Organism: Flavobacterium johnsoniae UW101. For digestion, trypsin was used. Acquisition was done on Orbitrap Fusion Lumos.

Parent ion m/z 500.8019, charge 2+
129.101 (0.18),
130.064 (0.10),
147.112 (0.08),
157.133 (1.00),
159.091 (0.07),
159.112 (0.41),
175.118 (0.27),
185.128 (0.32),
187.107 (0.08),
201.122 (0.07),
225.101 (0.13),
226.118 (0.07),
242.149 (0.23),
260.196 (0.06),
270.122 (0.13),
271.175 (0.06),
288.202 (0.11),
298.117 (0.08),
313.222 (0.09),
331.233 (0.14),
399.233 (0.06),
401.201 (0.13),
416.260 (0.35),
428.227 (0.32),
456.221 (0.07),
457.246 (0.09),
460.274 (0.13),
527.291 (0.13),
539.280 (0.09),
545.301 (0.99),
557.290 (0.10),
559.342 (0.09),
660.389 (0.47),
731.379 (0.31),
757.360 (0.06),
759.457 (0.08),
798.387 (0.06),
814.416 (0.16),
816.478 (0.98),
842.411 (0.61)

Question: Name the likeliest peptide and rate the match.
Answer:
1. ALGVTVEAIK (prob. 99%)

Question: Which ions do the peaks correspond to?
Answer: y1-H2O at 129.101, y1 at 147.112, a2 at 157.133, b2 at 185.128, internal-VT at 201.122, b3 at 242.149, y2 at 260.196, y3-H2O at 313.222, y3 at 331.233, internal-TVEA at 401.201, y4 at 460.274, y5 at 559.342, y6 at 660.389, y7 at 759.457, y8 at 816.478